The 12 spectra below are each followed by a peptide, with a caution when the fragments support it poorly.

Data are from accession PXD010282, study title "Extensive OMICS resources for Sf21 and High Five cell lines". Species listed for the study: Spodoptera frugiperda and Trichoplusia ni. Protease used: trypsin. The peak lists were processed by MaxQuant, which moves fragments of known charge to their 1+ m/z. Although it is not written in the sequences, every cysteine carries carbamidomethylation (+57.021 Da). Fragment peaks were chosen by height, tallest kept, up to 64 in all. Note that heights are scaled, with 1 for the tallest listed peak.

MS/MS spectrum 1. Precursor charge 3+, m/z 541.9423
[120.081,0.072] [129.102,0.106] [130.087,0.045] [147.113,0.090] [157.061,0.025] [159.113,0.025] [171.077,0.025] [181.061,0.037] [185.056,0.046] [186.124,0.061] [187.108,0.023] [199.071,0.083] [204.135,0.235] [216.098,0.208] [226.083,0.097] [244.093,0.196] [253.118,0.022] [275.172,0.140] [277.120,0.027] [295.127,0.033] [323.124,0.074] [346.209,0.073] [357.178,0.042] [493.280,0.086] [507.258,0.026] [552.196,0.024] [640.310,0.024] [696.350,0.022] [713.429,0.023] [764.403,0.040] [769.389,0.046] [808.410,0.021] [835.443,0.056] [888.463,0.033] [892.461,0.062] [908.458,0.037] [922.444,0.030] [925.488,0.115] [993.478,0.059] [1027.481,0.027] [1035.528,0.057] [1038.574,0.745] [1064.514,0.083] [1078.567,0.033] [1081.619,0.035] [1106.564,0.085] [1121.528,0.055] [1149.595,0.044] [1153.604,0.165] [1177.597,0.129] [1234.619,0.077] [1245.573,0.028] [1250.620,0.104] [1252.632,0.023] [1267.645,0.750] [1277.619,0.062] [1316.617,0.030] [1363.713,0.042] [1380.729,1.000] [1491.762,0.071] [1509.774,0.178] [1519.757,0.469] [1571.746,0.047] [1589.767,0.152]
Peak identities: 1380.729 y12 | 1267.645 y11 | 1038.574 y9 | 204.135 y2 | 216.098 a2 | 244.093 b2 | 1509.774 y13 | 1153.604 y10 | 275.172 y3 | 925.488 y8 | 129.102 y1-18 | 1250.620 y11-17 | 226.083 b2-18 | 147.113 y1 | 493.280 y5 | 346.209 y4 | 120.081 immonium F | 1491.762 y13-18 | 186.124 y2-18 | 769.389 y7 | 130.087 y1-17 | 1363.713 y12-17 | 357.178 b3 | 908.458 y8-17 | 277.120 int. FE | 187.108 y2-17
ID: NELNDIRFEFAAGK
Match confidence: 99%
Modifications: none
Bond coverage: 12 of 13
Observed mass: 1622.805 Da

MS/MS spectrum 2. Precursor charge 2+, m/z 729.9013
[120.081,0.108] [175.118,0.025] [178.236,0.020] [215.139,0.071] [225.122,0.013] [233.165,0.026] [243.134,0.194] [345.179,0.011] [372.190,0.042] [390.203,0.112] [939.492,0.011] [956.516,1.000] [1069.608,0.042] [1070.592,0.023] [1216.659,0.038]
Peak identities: 956.516 y8 | 243.134 b2 | 390.203 b3 | 120.081 immonium F | 215.139 a2 | 372.190 b3-18 | 1069.608 y9 | 1216.659 y10 | 175.118 y1 | 225.122 b2-18 | 939.492 y8-17
ID: ELFIPETQQVVR
Match confidence: 90%
Modifications: none
Bond coverage: 4 of 11
Observed mass: 1457.788 Da

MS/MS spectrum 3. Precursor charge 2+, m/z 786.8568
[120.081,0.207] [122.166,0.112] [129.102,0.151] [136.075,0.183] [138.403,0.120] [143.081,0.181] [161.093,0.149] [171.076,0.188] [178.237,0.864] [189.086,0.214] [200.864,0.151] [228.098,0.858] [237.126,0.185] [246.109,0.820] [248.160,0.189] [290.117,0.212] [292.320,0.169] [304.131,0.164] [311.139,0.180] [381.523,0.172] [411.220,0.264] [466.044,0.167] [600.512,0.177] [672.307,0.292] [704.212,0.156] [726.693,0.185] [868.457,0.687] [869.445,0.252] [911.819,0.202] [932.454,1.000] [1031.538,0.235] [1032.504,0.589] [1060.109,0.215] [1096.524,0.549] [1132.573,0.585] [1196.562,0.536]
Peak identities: 932.454 y7 | 228.098 b3-18 | 246.109 b3 | 868.457 y7-64 | 1196.562 y9 | 672.307 y5 | 411.220 y3 | 189.086 b2 | 290.117 int. TGM | 120.081 immonium F | 248.160 y2 | 171.076 b2-18 | 136.075 immonium Y | 311.139 int. YF | 129.102 y1-18 | 161.093 a2
ID: STGMTYFLNM(ox)YTK
Match confidence: 99%
Modifications: oxidation on M10
Bond coverage: 7 of 12
Observed mass: 1571.699 Da

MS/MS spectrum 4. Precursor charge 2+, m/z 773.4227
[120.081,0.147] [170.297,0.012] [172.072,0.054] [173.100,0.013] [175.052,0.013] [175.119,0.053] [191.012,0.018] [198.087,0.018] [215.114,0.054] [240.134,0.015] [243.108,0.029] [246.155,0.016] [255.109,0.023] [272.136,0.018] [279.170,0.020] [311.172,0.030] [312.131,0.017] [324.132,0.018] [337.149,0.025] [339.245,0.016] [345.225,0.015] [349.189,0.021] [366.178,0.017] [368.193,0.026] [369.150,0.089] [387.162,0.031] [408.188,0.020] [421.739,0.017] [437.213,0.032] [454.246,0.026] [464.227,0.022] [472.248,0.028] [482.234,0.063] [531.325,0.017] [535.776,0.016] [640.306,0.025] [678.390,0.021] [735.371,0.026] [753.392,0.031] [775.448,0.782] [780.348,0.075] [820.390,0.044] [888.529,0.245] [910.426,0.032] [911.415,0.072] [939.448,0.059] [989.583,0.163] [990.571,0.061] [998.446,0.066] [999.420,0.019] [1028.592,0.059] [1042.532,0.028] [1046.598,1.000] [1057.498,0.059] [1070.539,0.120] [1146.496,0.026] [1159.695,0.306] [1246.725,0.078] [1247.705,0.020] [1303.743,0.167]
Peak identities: 1046.598 y10 | 775.448 y7 | 1159.695 y11 | 888.529 y8 | 1303.743 y13 | 989.583 y9 | 120.081 immonium F | 369.150 b6-18 | 1246.725 y12 | 482.234 b7-18 | 1028.592 y10-18 | 215.114 a4 | 172.072 b3 | 175.119 y1 | 387.162 b6 | 753.392 b10-18 | 243.108 b4 | 640.306 b9-18 | 678.390 y6 | 531.325 y5 | 246.155 y2 | 345.225 y3
ID: GGGAGSLGTLPFSVVAR
Match confidence: 99%
Modifications: none
Bond coverage: 13 of 16
Observed mass: 1544.831 Da

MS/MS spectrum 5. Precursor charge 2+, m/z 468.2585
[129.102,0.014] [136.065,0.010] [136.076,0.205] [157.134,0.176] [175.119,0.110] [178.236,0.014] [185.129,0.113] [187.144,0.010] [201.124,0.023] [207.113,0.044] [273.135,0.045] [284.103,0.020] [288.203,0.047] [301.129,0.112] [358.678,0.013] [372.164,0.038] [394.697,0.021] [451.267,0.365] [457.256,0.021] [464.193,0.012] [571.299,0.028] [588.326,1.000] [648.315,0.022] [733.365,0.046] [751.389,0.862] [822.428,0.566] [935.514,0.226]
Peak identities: 588.326 y4 | 751.389 y5 | 822.428 y6 | 451.267 y3 | 935.514 prec | 136.076 immonium Y | 157.134 a2 | 185.129 b2 | 301.129 int. YH | 175.119 y1 | 288.203 y2 | 273.135 int. YH-28 | 372.164 int. AYH | 571.299 y4-17 | 648.315 b5 | 464.193 int. YHY
ID: LAYHYLR
Match confidence: 99%
Modifications: none
Bond coverage: 6 of 6
Observed mass: 934.502 Da

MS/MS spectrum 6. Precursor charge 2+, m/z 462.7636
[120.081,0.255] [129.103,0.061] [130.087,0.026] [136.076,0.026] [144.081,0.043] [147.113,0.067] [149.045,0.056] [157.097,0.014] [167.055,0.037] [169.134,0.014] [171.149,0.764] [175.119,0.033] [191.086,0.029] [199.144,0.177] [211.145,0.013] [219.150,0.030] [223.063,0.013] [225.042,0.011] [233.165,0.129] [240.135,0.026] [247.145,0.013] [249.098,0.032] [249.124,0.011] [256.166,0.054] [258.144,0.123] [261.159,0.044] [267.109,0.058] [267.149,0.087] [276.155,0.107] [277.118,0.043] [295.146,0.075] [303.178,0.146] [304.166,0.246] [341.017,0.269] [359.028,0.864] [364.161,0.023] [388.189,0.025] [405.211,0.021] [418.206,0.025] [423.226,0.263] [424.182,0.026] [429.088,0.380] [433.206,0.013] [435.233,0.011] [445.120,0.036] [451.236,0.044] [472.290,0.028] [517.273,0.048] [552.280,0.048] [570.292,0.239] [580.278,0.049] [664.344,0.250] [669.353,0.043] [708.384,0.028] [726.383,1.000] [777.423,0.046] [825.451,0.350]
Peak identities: 726.383 y6 | 171.149 a2 | 825.451 y7 | 423.226 y3 | 120.081 immonium F | 304.166 int. GVF | 570.292 y4 | 199.144 b2 | 258.144 y2-18 | 276.155 y2 | 267.149 int. FF-28 | 295.146 int. FF | 147.113 y1 | 129.103 y1-18 | 256.166 b3 | 552.280 y4-18 | 451.236 int. GVFF | 277.118 int. FE | 219.150 int. VF-28 | 130.087 y1-17 | 405.211 y3-18 | 157.097 int. VG | 247.145 int. VF | 249.124 int. FE-28
ID: VVGVFFEK
Match confidence: 99%
Modifications: none
Bond coverage: 7 of 7
Observed mass: 923.513 Da

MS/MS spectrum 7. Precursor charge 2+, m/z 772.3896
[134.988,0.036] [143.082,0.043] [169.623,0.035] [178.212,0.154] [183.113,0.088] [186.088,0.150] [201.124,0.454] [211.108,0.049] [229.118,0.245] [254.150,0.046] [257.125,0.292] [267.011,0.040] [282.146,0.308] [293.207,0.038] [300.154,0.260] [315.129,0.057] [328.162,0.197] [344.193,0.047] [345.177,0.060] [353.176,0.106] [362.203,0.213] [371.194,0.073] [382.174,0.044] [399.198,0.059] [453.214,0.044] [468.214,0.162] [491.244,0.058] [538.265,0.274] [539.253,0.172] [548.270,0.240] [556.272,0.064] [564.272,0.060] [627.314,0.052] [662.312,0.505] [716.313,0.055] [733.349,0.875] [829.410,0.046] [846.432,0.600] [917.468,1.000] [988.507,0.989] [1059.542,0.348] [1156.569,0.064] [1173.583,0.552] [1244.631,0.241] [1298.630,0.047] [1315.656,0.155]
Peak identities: 917.468 y9 | 988.507 y10 | 733.349 y7 | 846.432 y8 | 1173.583 y12 | 662.312 y6 | 201.124 a2 | 1059.542 y11 | 282.146 b3-18 | 257.125 int. AAN | 538.265 b6-18 | 300.154 b3 | 229.118 b2 | 1244.631 y13 | 548.270 y5 | 362.203 y3 | 328.162 int. AANA | 539.253 b6-17 | 468.214 b5-17 | 1315.656 y14 | 186.088 int. AN | 353.176 b4-18 | 371.194 b4 | 556.272 b6 | 1156.569 y12-17 | 345.177 y3-17 | 491.244 y4 | 315.129 int. GEQ | 716.313 y7-17 | 627.314 b7 | 211.108 b2-18 | 344.193 y3-18 | 1298.630 y14-17 | 829.410 y8-17 | 143.082 int. AA
ID: EVAANAAAIANGEQSK
Match confidence: 99%
Modifications: none
Bond coverage: 12 of 15
Observed mass: 1542.765 Da

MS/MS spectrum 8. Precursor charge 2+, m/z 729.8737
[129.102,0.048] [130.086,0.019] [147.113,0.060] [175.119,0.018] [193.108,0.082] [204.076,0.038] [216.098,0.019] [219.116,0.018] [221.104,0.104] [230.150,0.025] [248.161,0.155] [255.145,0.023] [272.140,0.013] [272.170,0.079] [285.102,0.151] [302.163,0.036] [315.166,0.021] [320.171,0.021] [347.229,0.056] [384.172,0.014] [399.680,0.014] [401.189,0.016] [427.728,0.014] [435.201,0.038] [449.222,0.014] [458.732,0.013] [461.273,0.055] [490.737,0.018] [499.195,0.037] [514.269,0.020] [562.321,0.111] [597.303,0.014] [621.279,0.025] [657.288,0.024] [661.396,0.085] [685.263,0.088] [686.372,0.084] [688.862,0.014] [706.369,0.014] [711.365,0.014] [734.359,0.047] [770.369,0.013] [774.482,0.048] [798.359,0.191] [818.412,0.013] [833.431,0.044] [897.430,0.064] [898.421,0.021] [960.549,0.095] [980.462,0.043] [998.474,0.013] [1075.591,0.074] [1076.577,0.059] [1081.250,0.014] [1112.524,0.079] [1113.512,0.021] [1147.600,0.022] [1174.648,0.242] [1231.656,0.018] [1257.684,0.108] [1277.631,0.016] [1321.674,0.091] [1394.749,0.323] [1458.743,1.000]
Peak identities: 1458.743 prec | 1174.648 y10 | 798.359 b6 | 248.161 y2 | 285.102 b2 | 562.321 y5 | 1257.684 y11-64 | 221.104 b2-64 | 960.549 y8 | 1321.674 y11 | 685.263 b5 | 661.396 y6 | 1112.524 b9 | 1075.591 y9 | 897.430 b7 | 147.113 y1 | 347.229 y3 | 461.273 y4 | 129.102 y1-18 | 774.482 y7 | 734.359 b6-64 | 833.431 b7-64 | 980.462 b8-18 | 435.201 b4-64 | 499.195 b4 | 621.279 b5-64 | 230.150 y2-18 | 315.166 int. VTN | 320.171 b3-64 | 514.269 int. VDWI | 130.086 y1-17 | 216.098 int. TN | 490.737 b8-18^2 | 399.680 b6^2 | 597.303 b10-18^2 | 384.172 b3 | 449.222 b7^2 | 770.369 a6 | 998.474 b8
ID: HM(ox)VDWIVTNVTK
Match confidence: 99%
Modifications: oxidation on M2
Bond coverage: 11 of 11
Observed mass: 1457.733 Da

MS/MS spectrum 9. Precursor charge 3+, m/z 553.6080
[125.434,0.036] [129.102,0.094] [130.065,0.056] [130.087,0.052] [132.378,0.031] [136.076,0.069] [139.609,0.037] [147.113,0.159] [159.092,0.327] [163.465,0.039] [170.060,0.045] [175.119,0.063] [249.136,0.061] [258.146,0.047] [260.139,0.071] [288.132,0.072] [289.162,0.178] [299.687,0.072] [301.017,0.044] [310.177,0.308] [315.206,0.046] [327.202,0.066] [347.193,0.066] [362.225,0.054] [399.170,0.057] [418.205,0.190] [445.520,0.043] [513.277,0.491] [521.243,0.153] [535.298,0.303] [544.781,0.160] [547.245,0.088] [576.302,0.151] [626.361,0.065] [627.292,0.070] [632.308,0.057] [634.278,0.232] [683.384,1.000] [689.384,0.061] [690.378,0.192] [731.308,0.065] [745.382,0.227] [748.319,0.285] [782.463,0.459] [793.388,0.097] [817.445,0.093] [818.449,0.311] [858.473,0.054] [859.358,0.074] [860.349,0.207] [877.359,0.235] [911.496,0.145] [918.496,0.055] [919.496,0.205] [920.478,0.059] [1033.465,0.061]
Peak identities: 683.384 b6 | 513.277 b4 | 748.319 y6 | 877.359 y7 | 634.278 y5 | 860.349 y7-17 | 418.205 y3 | 289.162 y2 | 911.496 b8 | 547.245 y4 | 859.358 y7-18 | 626.361 b5 | 175.119 y1 | 1033.465 y9
ID: RLQDIGVENSEENR
Match confidence: 99%
Modifications: none
Bond coverage: 10 of 13
Observed mass: 1657.802 Da

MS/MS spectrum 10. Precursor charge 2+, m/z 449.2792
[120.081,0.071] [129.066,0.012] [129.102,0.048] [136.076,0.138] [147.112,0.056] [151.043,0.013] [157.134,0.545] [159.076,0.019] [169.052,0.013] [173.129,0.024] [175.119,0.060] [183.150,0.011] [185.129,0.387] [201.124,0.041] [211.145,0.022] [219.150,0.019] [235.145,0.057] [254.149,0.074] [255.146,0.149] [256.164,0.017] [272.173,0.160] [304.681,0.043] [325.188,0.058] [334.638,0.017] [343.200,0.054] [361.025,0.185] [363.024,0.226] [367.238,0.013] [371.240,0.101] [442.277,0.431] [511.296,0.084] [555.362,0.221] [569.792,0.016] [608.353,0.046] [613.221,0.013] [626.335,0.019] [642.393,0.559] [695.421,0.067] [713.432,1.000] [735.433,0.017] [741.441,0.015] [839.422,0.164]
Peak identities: 713.432 y7 | 642.393 y6 | 157.134 a2 | 442.277 y4 | 185.129 b2 | 555.362 y5 | 272.173 y2 | 255.146 y2-17 | 371.240 y3 | 695.421 y7-18 | 175.119 y1 | 325.188 b4-18 | 343.200 b4 | 201.124 int. SL | 173.129 int. SL-28 | 159.076 int. AS | 256.164 b3
ID: ALASLAVPR
Match confidence: 99%
Modifications: none
Bond coverage: 7 of 8
Observed mass: 896.544 Da

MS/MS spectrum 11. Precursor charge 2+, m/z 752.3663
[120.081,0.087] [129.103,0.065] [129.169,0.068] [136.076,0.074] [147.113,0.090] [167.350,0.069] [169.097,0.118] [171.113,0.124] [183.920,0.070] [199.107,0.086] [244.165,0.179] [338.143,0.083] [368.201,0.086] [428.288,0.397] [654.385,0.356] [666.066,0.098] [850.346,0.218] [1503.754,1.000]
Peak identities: 428.288 y4 | 654.385 y6 | 850.346 b7 | 171.113 a2 | 147.113 y1 | 199.107 b2 | 129.103 y1-18
ID: TPMM(ox)EMLPEPAIK
Match confidence: 40%
Other candidates: TPM(ox)MEMLPEPAIK - 25%; TPMMEM(ox)LPEPAIK - 25%
The peaks do not settle the modification site.
Observed mass: 1502.718 Da

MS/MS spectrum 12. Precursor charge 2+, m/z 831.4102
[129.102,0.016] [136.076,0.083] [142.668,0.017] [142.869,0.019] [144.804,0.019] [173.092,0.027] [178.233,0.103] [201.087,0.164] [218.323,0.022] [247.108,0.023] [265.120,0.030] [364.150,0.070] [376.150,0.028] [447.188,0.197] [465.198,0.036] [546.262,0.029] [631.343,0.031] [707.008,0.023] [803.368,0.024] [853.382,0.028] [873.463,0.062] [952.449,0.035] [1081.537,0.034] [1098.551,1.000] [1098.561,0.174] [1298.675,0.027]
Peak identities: 1098.551 y9 | 447.188 b4-18 | 201.087 b2 | 136.076 immonium Y | 364.150 b3 | 465.198 b4 | 1081.537 y9-17 | 631.343 y5 | 265.120 int. YT | 546.262 b5-18 | 173.092 a2 | 1298.675 y11 | 247.108 int. YT-18 | 129.102 y1-18
ID: AEYTVPQNQEQQVK
Match confidence: 90%
Modifications: none
Bond coverage: 5 of 13
Observed mass: 1660.806 Da